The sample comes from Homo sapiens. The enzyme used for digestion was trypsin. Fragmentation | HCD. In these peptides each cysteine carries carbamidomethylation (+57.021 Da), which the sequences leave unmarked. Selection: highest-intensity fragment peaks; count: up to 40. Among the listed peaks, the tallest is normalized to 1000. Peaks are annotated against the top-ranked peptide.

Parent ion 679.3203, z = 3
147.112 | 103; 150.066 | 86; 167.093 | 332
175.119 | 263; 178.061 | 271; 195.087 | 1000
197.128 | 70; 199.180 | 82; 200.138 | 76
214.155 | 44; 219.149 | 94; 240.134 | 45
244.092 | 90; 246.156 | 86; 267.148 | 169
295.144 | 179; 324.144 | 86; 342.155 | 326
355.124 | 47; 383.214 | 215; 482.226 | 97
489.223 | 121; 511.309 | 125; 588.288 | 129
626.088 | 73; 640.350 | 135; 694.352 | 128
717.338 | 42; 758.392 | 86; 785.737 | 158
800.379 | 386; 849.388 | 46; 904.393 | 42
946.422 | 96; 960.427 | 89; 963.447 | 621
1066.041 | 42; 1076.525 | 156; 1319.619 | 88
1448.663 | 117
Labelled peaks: y1 +R = 175.119; y2 +A = 246.156; y3 +H = 383.214; y4 +K = 511.309; y5 +E = 640.350; y6 +C = 800.379; y7 +Y = 963.447; y7²⁺ = 482.226; y8 +I = 1076.525; y10 +DQ = 1319.619; y11 +E = 1448.663; b2 +GH = 195.087; b3 +F = 342.155; b4 +F = 489.223; b5 +V = 588.288; b6 +E = 717.338; b8 +DQ = 960.427; y7-NH3 = 946.422; b3-H2O = 324.144; a2 = 167.093; internal DQ = 244.092; internal FF-CO = 267.148; internal FF = 295.144
Proposed sequence: GHFFVEDQIYCEKHAR
Conf.: 99%
Theoretical neutral mass: 2034.9370 Da
Matched intensity: 77%
Protein: PDZ and LIM domain protein 1 (PDLIM1, O00151)
Organism: Homo sapiens
Precursor neutral mass: 2034.939 Da